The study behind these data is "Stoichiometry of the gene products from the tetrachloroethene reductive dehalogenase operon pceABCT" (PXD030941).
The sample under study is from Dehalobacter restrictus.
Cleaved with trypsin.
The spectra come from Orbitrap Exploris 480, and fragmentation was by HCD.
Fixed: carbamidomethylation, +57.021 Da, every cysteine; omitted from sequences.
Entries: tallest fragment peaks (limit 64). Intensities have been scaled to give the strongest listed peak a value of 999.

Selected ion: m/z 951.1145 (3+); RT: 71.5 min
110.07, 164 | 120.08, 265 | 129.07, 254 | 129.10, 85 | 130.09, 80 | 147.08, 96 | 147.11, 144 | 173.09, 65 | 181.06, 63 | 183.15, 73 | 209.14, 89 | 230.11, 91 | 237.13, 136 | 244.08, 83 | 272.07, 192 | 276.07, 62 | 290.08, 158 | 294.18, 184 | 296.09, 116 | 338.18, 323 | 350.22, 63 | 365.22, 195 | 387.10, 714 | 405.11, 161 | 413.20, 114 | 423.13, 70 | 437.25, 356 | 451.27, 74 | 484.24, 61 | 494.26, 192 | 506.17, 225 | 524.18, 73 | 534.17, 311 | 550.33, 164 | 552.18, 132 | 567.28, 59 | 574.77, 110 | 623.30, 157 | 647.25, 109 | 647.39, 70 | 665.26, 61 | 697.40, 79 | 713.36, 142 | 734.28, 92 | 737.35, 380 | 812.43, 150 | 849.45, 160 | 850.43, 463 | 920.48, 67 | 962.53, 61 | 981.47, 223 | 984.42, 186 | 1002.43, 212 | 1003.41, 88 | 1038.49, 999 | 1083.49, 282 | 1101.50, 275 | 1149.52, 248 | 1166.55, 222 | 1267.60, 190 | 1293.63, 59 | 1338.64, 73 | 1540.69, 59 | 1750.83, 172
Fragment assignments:
| m/z | ion |
|---|---|
| 1038.49 | y9 |
| 387.10 | b3-H2O |
| 850.43 | y7 |
| 737.35 | y6 |
| 437.25 | internal-SIHV |
| 338.18 | internal-SIH |
| 534.17 | b4-H2O |
| 1083.49 | b9-H2O |
| 1101.50 | b9 |
| 120.08 | immonium F |
| 1149.52 | y10-NH3 |
| 981.47 | y8 |
| 1166.55 | y10 |
| 1002.43 | b8 |
| 365.22 | y3 |
| 272.07 | b2-H2O |
| 494.26 | y4 |
| 1267.60 | y11 |
| 984.42 | b8-H2O |
| 294.18 | y2 |
| 1750.83 | y16 |
| 110.07 | immonium H |
| 405.11 | b3 |
| 290.08 | b2 |
| 623.30 | y5 |
| 147.11 | y1 |
| 237.13 | internal-HV |
| 552.18 | b4 |
| 413.20 | internal-PLSD |
| 574.77 | y10-H2O++ |
| 647.25 | b5-H2O |
| 734.28 | b6-H2O |
| 230.11 | internal-TQ |
| 209.14 | internal-HV-CO |
| 129.10 | y1-H2O |
| 130.09 | y1-NH3 |
| 451.27 | internal-ISIH |
| 1338.64 | y12 |
| 524.18 | a4 |
| 423.13 | internal-CDF |
| 173.09 | internal-AT |
| 350.22 | internal-IHV |
| 276.07 | internal-CD |
| 484.24 | internal-PLSDA |
| 665.26 | b5 |
| 1293.63 | b11-H2O |
| 1540.69 | y14 |
Suggested sequence: ECDFISIHVPLSDATQGMLNEEAFK
Probability correct: 99%
Chemical formula: C124H191N31O42S2; Precursor error: +0.4 ppm; Intensity explained: 82%; Bonds covered: 19 of 24; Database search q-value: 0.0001; Protein match: D-3-phosphoglycerate dehydrogenase (GQ588_01340, A0A857DFJ4); Position in protein: 192-216; Species: Dehalobacter restrictus; Observed mass: 2850.322 Da; Order not fixed by the main ion series: E1-C2, S6-H8, P10-L11, S12-D13